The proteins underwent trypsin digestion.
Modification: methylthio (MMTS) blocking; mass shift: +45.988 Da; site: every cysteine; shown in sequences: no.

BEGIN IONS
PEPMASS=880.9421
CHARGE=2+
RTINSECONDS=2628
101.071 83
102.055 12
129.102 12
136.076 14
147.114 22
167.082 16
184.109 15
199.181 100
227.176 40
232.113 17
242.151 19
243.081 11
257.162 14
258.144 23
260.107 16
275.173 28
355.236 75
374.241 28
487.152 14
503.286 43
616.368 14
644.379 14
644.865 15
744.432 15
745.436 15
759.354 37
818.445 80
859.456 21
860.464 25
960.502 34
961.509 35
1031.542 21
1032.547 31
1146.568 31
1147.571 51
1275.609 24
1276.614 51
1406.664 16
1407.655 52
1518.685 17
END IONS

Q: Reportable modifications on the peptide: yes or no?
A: No, none to report.

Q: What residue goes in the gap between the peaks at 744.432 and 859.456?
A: The two peaks differ by 115.024; this matches aspartate (D), residue mass 115.027.

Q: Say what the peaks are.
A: imm. Q = 101.071, imm. E = 102.055, y1-H2O+ = 129.102, y1+ = 147.114, a2+ = 199.181, b2+ = 227.176, QM-CO internal = 232.113, IQ internal = 242.151, y2-H2O+ = 257.162, y2-NH3+ = 258.144, QM internal = 260.107, y2+ = 275.173, b3+ = 355.236, y3+ = 374.241, y4+ = 503.286, y5+ = 616.368, y6+ = 744.432, y13-NH3++ = 759.354, y7+ = 859.456, y8+ = 960.502, y8+ M+1 = 961.509, y9+ = 1031.542, y10+ = 1146.568, y11+ = 1275.609, y12+ = 1406.664

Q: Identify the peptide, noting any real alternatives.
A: LIQMEDATDQIEVQK (prob. 0.99)

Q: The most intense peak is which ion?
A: For m/z 199.181, the assignment is a2+: the first 2 residues (LI), charge 1+, minus CO.

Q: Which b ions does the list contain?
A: b2 and b3.

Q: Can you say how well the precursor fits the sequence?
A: Referenced to the computed m/z of 880.9404, the error is +1.9 ppm.